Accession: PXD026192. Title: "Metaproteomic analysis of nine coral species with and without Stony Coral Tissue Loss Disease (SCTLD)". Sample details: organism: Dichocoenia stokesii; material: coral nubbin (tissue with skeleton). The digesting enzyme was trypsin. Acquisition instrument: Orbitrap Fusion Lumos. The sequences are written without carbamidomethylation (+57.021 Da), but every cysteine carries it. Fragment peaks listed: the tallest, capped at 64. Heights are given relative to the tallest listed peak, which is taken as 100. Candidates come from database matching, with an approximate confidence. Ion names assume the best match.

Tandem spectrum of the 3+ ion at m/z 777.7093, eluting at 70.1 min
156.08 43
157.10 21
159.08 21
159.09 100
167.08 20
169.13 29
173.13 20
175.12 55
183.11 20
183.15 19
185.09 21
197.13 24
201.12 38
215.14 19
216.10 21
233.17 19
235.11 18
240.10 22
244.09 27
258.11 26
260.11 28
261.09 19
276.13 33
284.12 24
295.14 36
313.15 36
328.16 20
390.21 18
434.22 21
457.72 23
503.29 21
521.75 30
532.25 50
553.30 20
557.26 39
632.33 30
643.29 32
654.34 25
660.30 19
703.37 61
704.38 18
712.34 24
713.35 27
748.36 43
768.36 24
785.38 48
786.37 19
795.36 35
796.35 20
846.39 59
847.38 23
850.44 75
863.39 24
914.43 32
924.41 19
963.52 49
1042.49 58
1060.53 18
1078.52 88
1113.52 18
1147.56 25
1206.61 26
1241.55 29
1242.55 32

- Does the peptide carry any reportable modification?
  The answer is no.

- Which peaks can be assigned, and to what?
  156.08 is y1+ +H, 328.16 is y3+ +TA, 532.25 is y5+ +GF, 660.30 is y6+ +Q, 846.39 is y7+ +W, 1060.53 is y9+ +TL, 1147.56 is y10+ +S, 197.13 is b2+ +VP, 553.30 is b5+ +DQL, 654.34 is b6+ +T, 785.38 is b7+ +M, 914.43 is b8+ +E, 1042.49 is b9+ +Q, 1113.52 is b10+ +A, 643.29 is y6-NH3+, 521.75 is y9-H2O++, 768.36 is b7-NH3+, 169.13 is a2+, 159.09 is imm W

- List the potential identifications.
  1. VPDQLTMEQAASTLWQGFTAH, probability 0.98

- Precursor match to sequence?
  Calculated m/z 777.7073 implies an error of +2.5 ppm.

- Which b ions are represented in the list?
  b2, b5, b6, b7, b8, b9 and b10.

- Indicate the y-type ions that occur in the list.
  y1, y3, y5, y6, y7, y9 and y10.

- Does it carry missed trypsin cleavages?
  No missed sites.